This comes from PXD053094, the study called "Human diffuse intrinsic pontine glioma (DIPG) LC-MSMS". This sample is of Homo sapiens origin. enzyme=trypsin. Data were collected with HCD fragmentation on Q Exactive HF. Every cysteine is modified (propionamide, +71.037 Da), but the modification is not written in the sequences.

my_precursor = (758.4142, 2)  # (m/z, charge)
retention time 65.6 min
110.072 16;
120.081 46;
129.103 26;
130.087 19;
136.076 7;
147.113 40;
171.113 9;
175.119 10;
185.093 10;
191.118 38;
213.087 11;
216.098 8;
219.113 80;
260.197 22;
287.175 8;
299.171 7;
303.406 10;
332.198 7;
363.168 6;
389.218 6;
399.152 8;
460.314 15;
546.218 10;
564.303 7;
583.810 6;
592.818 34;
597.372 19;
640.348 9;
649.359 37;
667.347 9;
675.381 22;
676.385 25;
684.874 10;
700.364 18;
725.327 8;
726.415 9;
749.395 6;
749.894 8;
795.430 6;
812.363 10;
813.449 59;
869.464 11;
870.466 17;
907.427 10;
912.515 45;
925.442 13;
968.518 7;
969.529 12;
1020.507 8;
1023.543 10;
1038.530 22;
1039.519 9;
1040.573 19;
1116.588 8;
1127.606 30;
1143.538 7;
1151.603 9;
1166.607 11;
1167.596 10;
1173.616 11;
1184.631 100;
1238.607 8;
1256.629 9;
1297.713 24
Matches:
- FAIGSQVSEHSIIK [very high]
PTMs: none
Elemental formula: C68H110N18O21
Calculated mass: 1514.8093 Da
Explained intensity: 72%
Organism: Homo sapiens
Neutral mass: 1514.814 Da
Fragment annotation:
110.072 16 (immonium H);
120.081 46 (immonium F);
129.103 26 (y1-H2O+);
130.087 19 (y1-NH3+);
136.076 7 (?);
147.113 40 (y1+);
171.113 9 (int(IG));
175.119 10 (?);
185.093 10 (?);
191.118 38 (a2+);
213.087 11 (?);
216.098 8 (int(SQ));
219.113 80 (b2+);
260.197 22 (y2+);
287.175 8 (?);
299.171 7 (?);
303.406 10 (?);
332.198 7 (b3+);
363.168 6 (?);
389.218 6 (b4+);
399.152 8 (?);
460.314 15 (y4+);
546.218 10 (?);
564.303 7 (y10++);
583.810 6 (y11-H2O++);
592.818 34 (y11++);
597.372 19 (y5+);
640.348 9 (y12-H2O++);
649.359 37 (y12++);
667.347 9 (?);
675.381 22 (?);
676.385 25 (?);
684.874 10 (y13++);
700.364 18 (?);
725.327 8 (?);
726.415 9 (y6+);
749.395 6 (?);
749.894 8 (parent-NH3++);
795.430 6 (y7-H2O+);
812.363 10 (?);
813.449 59 (y7+);
869.464 11 (?);
870.466 17 (?);
907.427 10 (?);
912.515 45 (y8+);
925.442 13 (?);
968.518 7 (?);
969.529 12 (?);
1020.507 8 (?);
1023.543 10 (y9-NH3+);
1038.530 22 (?);
1039.519 9 (?);
1040.573 19 (y9+);
1116.588 8 (?);
1127.606 30 (y10+);
1143.538 7 (b11+);
1151.603 9 (?);
1166.607 11 (y11-H2O+);
1167.596 10 (y11-NH3+);
1173.616 11 (?);
1184.631 100 (y11+);
1238.607 8 (b12-H2O+);
1256.629 9 (b12+);
1297.713 24 (y12+)